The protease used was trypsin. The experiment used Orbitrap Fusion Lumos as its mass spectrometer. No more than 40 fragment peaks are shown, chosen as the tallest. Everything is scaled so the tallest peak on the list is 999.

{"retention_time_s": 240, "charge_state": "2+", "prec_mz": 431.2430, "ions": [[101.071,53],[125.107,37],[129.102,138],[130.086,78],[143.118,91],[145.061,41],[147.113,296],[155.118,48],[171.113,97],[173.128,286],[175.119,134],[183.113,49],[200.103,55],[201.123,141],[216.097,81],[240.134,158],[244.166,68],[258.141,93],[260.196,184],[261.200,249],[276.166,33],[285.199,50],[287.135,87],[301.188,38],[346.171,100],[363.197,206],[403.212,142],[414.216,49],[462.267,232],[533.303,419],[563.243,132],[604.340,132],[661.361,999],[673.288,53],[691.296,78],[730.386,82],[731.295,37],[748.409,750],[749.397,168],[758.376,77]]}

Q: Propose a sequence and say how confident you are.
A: LSGAAVSTR (0.99)

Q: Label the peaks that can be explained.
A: {"143.118": "AV-CO internal", "145.061": "SG internal", "171.113": "AV internal", "173.128": "a2", "175.119": "y1", "183.113": "b2-H2O", "200.103": "GAA internal", "201.123": "b2", "216.097": "SGA internal", "240.134": "b3-H2O", "258.141": "b3", "276.166": "y2", "287.135": "SGAA internal", "346.171": "y3-NH3", "363.197": "y3", "462.267": "y4", "533.303": "y5", "604.340": "y6", "661.361": "y7", "730.386": "y8-H2O"}

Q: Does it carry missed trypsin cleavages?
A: There are none.